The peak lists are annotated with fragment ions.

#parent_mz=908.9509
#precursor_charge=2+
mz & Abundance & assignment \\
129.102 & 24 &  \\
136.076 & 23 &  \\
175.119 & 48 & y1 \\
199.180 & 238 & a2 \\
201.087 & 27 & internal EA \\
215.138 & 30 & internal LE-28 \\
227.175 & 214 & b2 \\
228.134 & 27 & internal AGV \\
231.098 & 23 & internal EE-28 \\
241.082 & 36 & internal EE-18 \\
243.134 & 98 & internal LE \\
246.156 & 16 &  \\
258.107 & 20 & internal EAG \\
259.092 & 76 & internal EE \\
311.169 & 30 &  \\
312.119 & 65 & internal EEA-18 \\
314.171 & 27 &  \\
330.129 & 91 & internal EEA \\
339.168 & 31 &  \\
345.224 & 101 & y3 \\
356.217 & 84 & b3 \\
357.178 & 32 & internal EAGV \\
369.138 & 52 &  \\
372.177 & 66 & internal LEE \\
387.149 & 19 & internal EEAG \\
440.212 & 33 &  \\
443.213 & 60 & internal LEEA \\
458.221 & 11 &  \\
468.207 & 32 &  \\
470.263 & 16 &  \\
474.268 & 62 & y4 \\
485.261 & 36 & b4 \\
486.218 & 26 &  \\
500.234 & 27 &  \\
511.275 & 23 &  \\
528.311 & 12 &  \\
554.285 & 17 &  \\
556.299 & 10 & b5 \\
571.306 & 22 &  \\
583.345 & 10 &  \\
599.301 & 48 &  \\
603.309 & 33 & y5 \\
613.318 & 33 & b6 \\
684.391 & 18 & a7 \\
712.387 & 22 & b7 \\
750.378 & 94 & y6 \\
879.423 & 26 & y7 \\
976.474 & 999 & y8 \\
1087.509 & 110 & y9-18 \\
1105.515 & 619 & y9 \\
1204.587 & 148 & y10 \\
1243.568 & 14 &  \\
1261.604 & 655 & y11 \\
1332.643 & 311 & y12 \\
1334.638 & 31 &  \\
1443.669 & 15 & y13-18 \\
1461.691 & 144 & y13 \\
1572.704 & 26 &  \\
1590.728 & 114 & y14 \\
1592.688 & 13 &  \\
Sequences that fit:
- LLEEAGVEPEFEEGIR (firm, 99%)
Modifications: none
Molecular formula: C80H125N19O29
Mass error: -1.0 ppm
Backbone bonds with an ion: 13 of 15
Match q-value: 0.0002
Observed mass: 1815.887 Da
Order taken from the database: G14-I15

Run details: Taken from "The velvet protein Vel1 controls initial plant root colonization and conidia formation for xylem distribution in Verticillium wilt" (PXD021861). The sample was taken from Verticillium dahliae JR2. Sample conditions: strain: JR2; material: mycelium; medium: potato dextrose medium; time: 72 h growth; extract: GFP-Trap affinity pull-down. Proteins were digested with trypsin. Source instrument: Q Exactive HF. Note that fragments of known charge are reported as if singly charged.